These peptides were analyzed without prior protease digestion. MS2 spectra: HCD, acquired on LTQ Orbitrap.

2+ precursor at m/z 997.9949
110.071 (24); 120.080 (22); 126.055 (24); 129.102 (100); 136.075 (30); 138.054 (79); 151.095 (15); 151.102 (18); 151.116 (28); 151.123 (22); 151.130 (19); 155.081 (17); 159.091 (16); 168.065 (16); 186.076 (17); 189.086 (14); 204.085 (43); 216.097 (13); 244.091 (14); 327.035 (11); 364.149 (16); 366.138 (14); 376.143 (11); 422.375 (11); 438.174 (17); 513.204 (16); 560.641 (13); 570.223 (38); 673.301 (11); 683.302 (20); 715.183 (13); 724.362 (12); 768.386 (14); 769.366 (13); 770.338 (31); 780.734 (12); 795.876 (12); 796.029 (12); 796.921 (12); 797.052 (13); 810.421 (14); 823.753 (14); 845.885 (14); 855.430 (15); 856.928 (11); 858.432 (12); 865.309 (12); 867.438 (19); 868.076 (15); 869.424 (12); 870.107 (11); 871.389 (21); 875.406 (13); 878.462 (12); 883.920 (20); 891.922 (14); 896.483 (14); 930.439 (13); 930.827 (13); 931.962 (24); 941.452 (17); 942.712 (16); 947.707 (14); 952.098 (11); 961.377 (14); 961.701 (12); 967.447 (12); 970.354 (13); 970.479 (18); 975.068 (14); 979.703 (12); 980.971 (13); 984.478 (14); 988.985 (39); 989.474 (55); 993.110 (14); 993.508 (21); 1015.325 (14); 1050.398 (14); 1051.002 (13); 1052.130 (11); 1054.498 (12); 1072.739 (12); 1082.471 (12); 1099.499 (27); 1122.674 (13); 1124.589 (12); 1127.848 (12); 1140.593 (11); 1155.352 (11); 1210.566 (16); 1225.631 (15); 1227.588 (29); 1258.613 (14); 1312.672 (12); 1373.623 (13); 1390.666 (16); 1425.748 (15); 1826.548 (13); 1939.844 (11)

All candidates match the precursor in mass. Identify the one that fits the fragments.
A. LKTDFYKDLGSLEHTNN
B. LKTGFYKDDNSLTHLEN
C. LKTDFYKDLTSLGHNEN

C

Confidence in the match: almost certain
Annotation:
ion	m/z
y3	376.143
y4	513.204
y5	570.223
y6	683.302
y7	770.338
y8	871.389
y9	984.478
y10	1099.499
y11	1227.588
y12	1390.666
y13++	769.366
y16++	941.452
b6	768.386
b7	896.483
b9	1124.589
b10	1225.631
b11	1312.672
b12	1425.748
b14++	810.421
b15++	867.438
b16++	931.962
y2-H2O	244.091
y9-NH3	967.447
y10-NH3	1082.471
y11-NH3	1210.566
y12-NH3	1373.623
b7-H2O	878.462
b8-H2O	993.508
b15-H2O++	858.432
prec-H2O++	988.985
prec-NH3++	989.474
int TDF	364.149
int GHNE	438.174
imm. H	110.071
imm. F	120.080
imm. Y	136.075